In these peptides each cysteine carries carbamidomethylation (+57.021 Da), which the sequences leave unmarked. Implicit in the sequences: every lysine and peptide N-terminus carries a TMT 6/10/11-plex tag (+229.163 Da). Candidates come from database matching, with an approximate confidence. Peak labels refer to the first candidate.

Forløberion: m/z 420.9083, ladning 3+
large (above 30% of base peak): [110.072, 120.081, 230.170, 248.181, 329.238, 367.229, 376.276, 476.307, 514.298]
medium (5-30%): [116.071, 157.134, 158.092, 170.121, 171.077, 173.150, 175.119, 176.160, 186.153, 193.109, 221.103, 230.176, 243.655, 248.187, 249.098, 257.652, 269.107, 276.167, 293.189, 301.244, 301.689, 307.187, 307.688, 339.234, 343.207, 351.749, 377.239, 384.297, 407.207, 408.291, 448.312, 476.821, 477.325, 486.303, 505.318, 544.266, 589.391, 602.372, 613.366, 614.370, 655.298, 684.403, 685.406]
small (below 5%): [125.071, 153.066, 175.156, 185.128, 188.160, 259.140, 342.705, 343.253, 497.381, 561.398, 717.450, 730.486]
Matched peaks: [(175.119, "y1 +R"), (276.167, "y2 +T"), (407.207, "y3 +M"), (544.266, "y4 +H"), (329.238, "b1 +V"), (476.307, "b2 +F"), (589.391, "b3 +L"), (717.450, "b4 +Q"), (158.092, "y1-NH3"), (259.140, "y2-NH3"), (655.298, "y5-NH3"), (301.244, "a1"), (448.312, "a2"), (561.398, "a3"), (269.107, "internal-HM"), (110.072, "imm. H"), (120.081, "imm. F"), (230.170, "intact tag")]
Proposed peptide: VFLQHMTR
Confidence: 99%
Precursor error: +1.5 ppm
Matched intensity: 50%
Cleavages seen: 7 of 7
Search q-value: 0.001
Species: Homo sapiens
Precursor neutral mass: 1259.703 Da

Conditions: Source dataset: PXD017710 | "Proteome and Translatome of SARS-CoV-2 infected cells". The sample material stems from Homo sapiens. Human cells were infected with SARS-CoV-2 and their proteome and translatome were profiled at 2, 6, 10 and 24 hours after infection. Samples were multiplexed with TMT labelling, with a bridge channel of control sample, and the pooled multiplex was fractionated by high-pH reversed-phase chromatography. Enzymatic digestion was performed using trypsin. Mass spectrometer Q Exactive HF, fragmentation HCD.